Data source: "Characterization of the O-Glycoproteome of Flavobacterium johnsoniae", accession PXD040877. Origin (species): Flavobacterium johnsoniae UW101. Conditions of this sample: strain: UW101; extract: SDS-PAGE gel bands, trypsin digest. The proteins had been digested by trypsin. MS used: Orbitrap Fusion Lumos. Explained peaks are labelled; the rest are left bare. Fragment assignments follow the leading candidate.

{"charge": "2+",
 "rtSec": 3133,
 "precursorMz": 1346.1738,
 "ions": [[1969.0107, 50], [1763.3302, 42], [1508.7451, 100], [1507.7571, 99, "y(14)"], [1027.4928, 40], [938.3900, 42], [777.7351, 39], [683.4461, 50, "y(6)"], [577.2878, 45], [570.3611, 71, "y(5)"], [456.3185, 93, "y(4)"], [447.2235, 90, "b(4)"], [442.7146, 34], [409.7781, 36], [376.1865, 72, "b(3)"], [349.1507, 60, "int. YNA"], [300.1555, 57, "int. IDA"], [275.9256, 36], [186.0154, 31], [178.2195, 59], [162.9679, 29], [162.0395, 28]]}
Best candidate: FIDALYNAYIGSDASMFEINPVLK 0.90
Elemental formula: C125H187N27O37S
Theoretical neutral mass: 2690.3302 Da
Matched intensity: 49%
Cleavages seen: 6 of 23
Order taken from the database: F1-D3, L5-I10, G11-E18, P21-K24